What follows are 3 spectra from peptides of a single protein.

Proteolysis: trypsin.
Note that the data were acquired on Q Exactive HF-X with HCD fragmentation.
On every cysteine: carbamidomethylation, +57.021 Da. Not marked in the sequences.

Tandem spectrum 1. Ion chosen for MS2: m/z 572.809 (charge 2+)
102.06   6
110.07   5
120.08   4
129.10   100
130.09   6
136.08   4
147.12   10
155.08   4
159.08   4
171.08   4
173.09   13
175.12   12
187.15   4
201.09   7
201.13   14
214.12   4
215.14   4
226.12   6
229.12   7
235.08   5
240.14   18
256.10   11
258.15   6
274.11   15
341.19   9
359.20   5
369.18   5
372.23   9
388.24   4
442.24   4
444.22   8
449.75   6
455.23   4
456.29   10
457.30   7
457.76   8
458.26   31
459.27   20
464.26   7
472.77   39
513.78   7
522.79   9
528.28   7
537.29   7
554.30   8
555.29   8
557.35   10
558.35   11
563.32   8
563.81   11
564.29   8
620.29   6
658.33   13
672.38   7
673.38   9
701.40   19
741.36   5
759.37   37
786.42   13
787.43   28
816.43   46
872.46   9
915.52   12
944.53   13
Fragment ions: 175.12 = y1 +R, 388.24 = y3 +NV, 459.27 = y4 +A, 701.40 = y6 +EI, 816.43 = y7 +D, 944.53 = y8 +K, 472.77 = y8^2, 537.29 = y9^2 +E, 201.09 = b2 +AE, 444.22 = b4 +KD, 464.26 = y8-NH3^2, 528.28 = y9-H2O^2, 173.09 = a2, 563.81 = parent-H2O^2, 564.29 = parent-NH3^2, 102.06 = imm E
Top candidate: AEKDEIANVR (secure, 99%)

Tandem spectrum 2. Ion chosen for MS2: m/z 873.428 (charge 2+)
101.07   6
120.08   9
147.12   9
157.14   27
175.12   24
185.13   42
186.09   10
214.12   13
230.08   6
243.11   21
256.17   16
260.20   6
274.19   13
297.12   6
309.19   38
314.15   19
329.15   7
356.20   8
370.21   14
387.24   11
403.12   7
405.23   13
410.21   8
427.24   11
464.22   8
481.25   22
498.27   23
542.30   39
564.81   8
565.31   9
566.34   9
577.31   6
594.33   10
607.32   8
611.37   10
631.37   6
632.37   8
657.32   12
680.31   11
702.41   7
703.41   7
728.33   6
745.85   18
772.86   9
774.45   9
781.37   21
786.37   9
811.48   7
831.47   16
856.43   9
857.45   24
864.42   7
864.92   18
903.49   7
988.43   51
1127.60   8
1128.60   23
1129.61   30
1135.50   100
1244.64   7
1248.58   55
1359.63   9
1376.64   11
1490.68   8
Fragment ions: 175.12 = y1 +R, 274.19 = y2 +V, 405.23 = y3 +M, 542.30 = y4 +H, 657.32 = y5 +D, 786.37 = y6 +E, 988.43 = y8 +DS, 1135.50 = y9 +F, 1248.58 = y10 +L, 1376.64 = y11 +Q, 1490.68 = y12 +N, 745.85 = y12^2, 781.37 = y13^2 +A, 185.13 = b2 +AL, 256.17 = b3 +A, 370.21 = b4 +N, 498.27 = b5 +Q, 611.37 = b6 +L, 1359.63 = y11-NH3, 680.31 = y11-NH3^2, 772.86 = y13-NH3^2, 481.25 = b5-NH3, 594.33 = b6-NH3, 856.43 = b8-NH3, 157.14 = a2, 864.42 = parent-H2O^2, 864.92 = parent-NH3^2, 186.09 = internal-AN, 243.11 = internal-NQ, 314.15 = internal-ANQ, 427.24 = internal-LANQ, 101.07 = imm Q, 120.08 = imm F
Top candidate: ALANQLFDSEDHMVR (secure, 99%)

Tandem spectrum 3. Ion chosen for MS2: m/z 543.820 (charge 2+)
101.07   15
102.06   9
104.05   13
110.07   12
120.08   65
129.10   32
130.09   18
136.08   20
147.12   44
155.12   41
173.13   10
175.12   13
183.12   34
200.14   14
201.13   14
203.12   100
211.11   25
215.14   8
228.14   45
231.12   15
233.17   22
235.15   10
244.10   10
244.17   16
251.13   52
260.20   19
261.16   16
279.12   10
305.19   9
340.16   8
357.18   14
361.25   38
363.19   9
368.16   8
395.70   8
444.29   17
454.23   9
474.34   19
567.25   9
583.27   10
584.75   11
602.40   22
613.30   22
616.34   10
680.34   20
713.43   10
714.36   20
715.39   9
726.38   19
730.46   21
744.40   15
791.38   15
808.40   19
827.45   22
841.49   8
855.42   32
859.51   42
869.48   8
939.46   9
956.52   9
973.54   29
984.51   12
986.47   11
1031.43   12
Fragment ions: 147.12 = y1 +K, 260.20 = y2 +L, 361.25 = y3 +T, 474.34 = y4 +I, 602.40 = y5 +Q, 730.46 = y6 +Q, 859.51 = y7 +E, 973.54 = y8 +N, 228.14 = b2 +LN, 357.18 = b3 +E, 613.30 = b5 +QQ, 726.38 = b6 +I, 129.10 = y1-H2O, 130.09 = y1-NH3, 713.43 = y6-NH3, 841.49 = y7-H2O, 956.52 = y8-NH3, 211.11 = b2-NH3, 340.16 = b3-NH3, 200.14 = a2, 101.07 = imm Q, 102.06 = imm E
Top candidate: LNEQQITLK (secure, 99%)
Another precursor seems to contribute: FMQLM(+15.99)DSAK [z=2] - 279.12 = b2, 305.19 = y3, 567.25 = y5, 680.34 = y6, 808.40 = y7

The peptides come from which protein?
Chaperone protein ClpB (clpB, A0A2X0QM83, Brochothrix thermosphacta).

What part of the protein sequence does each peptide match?
AEKDEIANVR (463-472), ALANQLFDSEDHMVR (619-633), LNEQQITLK (789-797).

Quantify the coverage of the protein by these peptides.
34 of 862 residues, which is 4%.